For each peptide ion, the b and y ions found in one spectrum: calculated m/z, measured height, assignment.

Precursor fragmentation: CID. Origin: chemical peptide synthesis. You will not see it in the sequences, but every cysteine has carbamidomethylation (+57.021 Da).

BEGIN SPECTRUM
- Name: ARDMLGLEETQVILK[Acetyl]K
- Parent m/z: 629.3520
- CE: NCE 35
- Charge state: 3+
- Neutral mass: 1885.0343
m/z       Int.      ion
228.146   20        b2
317.218   260       y2
321.731   20        y5^2
322.663   10        b6^2
343.172   30        b3
379.205   30        b7^2
385.760   30        y6^2
430.302   420       y3
436.284   90        y7^2
443.726   80        b8^2
474.213   40        b4
500.806   50        y8^2
508.247   100       b9^2
543.386   680       y4
558.771   240       b10^2
565.327   70        y9^2
587.297   100       b5
621.869   20        y10^2
622.801   90        b11^2
642.455   360       y5
644.318   50        b6
650.380   30        y11^2
672.335   570       b12^2
706.922   20        y12^2
728.877   460       b13^2
757.403   160       b7
770.513   220       y6
785.419   420       b14^2
829.955   40        y14^2
870.472   1000      b15^2
871.561   180       y7
886.445   120       b8
1000.604  50        y8
1015.488  80        b9
1116.535  40        b10
1129.646  40        y9
1244.594  10        b11
1343.662  30        b12
END SPECTRUM

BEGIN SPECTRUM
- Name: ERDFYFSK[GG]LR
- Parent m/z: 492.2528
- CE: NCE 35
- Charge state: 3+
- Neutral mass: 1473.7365
m/z       Int.      ion
175.119   60        y1
265.674   40        y3^2
286.151   10        b2
288.203   370       y2
309.190   250       y4^2
356.158   70        b5^2
382.724   360       y5^2
401.178   90        b3
429.693   170       b6^2
464.256   160       y6^2
473.209   530       b7^2
530.341   380       y3
537.790   90        y7^2
548.246   210       b4
594.278   80        b8^2
595.304   80        y8^2
617.373   1000      y4
650.820   80        b9^2
673.354   20        y9^2
711.310   620       b5
764.441   250       y5
858.378   170       b6
927.505   20        y6
945.410   30        b7
END SPECTRUM

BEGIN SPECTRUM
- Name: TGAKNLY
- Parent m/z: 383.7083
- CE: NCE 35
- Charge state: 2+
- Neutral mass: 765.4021
m/z       Int.      ion
159.076   190       b2
182.081   670       y1
230.114   60        b3
269.155   20        y4^2
293.171   40        b6^2
295.165   80        y2
304.674   20        y5^2
333.184   20        y6^2
358.208   20        b4
409.208   30        y3
472.251   90        b5
537.303   180       y4
585.336   1000      b6
608.340   420       y5
665.362   150       y6
END SPECTRUM

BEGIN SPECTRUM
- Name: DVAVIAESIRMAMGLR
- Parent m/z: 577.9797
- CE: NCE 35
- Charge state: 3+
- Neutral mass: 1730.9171
m/z       Int.      ion
215.103   110       b2
286.140   120       b3
345.224   60        y3
385.208   170       b4
417.725   50        y7^2
474.268   50        y8^2
476.265   100       y4
498.292   70        b5
517.784   60        y9^2
527.798   150       b10^2
547.302   40        y5
569.329   100       b6
593.318   50        b11^2
617.823   250       y11^2
628.837   140       b12^2
674.365   750       y12^2
678.343   40        y6
694.357   80        b13^2
698.372   20        b7
722.868   10        b14^2
723.900   340       y13^2
759.418   1000      y14^2
785.404   20        b8
1054.589  10        b10
END SPECTRUM

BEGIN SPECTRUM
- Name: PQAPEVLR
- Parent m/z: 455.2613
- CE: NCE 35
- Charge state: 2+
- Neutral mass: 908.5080
m/z       Int.      ion
175.119   60        y1
226.119   550       b2
288.203   40        y2
297.156   410       b3
307.187   50        y5^2
387.271   80        y3
394.208   10        b4
406.735   40        y7^2
516.314   20        y4
523.251   40        b5
613.367   750       y5
622.320   30        b6
684.404   1000      y6
735.404   30        b7
812.462   100       y7
END SPECTRUM

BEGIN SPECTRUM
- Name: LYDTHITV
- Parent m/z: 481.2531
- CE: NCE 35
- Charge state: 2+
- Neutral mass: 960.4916
m/z       Int.      ion
219.134   120       y2
277.155   310       b2
332.218   20        y3
372.190   10        b6^2
392.182   60        b3
422.714   410       b7^2
424.711   20        y7^2
469.277   20        y4
493.229   10        b4
570.325   90        y5
630.288   50        b5
685.352   1000      y6
743.372   200       b6
844.420   300       b7
848.415   130       y7
END SPECTRUM

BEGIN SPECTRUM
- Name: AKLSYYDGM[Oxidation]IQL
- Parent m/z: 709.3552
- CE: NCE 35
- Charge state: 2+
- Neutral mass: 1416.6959
m/z       Int.      ion
260.160   40        y2
373.245   40        y3
400.255   60        b4
449.719   10        b8^2
523.237   20        b9^2
563.319   150       b5
577.301   60        y5
579.779   100       b10^2
643.808   1000      b11^2
692.328   320       y6
726.382   100       b6
841.409   90        b7
855.392   130       y7
898.430   20        b8
1018.455  60        y8
1045.466  110       b9
1105.487  50        y9
1158.550  330       b10
1218.571  70        y10
END SPECTRUM

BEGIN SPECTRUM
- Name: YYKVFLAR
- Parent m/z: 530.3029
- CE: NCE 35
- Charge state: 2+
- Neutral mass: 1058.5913
m/z       Int.      ion
175.119   20        y1
246.156   30        y2
253.658   10        y4^2
327.134   140       b2
359.240   210       y3
367.240   630       y6^2
448.771   220       y7^2
455.229   140       b3
506.309   870       y4
554.297   360       b4
605.377   1000      y5
701.366   40        b5
733.472   710       y6
814.450   30        b6
885.487   20        b7
896.535   30        y7
END SPECTRUM

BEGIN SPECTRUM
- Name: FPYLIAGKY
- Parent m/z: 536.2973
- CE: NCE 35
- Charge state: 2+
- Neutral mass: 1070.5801
m/z       Int.      ion
182.081   180       y1
245.128   190       b2
310.176   60        y2
332.705   10        y6^2
367.198   220       y3
408.192   190       b3
414.237   110       y7^2
438.235   450       y4
445.760   40        b8^2
462.763   1000      y8^2
521.276   300       b4
551.319   620       y5
634.360   400       b5
664.403   340       y6
705.397   280       b6
762.419   200       b7
827.466   660       y7
890.513   470       b8
924.519   170       y8
END SPECTRUM

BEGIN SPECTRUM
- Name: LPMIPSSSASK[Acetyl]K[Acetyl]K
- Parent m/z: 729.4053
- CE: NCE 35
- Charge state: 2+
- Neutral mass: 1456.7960
m/z       Int.      ion
342.185   150       b3
455.269   160       b4
502.275   60        y9^2
558.817   20        y10^2
574.356   10        y4
645.393   10        y5
672.863   90        y12^2
819.457   20        y7
906.489   20        y8
1003.542  1000      y9
1116.626  50        y10
1247.666  30        y11
1311.698  10        b12
END SPECTRUM